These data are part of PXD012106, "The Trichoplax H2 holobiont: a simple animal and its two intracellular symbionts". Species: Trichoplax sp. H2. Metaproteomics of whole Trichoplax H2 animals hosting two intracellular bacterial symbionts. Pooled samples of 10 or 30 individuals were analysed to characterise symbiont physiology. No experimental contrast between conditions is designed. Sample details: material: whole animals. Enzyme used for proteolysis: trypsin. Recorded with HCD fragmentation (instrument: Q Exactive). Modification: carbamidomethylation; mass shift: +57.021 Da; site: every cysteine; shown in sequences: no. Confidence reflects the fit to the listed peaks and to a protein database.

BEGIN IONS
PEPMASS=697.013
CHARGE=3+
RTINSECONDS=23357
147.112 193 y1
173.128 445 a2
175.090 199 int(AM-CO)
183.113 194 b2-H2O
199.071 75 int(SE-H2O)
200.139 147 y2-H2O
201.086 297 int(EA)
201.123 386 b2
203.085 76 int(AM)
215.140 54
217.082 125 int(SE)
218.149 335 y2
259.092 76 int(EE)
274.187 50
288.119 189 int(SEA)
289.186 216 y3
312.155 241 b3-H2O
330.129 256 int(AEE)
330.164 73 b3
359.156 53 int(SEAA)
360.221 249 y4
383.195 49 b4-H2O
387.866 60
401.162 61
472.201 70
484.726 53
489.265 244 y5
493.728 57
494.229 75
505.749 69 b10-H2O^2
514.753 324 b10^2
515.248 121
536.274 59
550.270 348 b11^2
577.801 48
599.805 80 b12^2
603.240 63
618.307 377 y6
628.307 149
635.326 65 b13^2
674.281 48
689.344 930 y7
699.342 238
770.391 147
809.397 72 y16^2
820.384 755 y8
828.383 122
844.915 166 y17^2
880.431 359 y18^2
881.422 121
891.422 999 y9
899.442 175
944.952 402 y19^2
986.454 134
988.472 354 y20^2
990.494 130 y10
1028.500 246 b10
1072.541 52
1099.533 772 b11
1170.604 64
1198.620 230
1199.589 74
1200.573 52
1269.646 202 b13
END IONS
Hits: {"LSEAAARAEEAVAMAEEAAAK": "99%"}
Modifications: none
Elemental formula: C86H145N25O33S
Calculated mass: 2088.0157 Da
Intensity explained: 82%
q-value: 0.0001
Protein: FERM domain-containing protein (TRIADDRAFT_25177, B3RY21)
Neutral mass: 2088.017 Da
Stretches of unproven order: A6-E10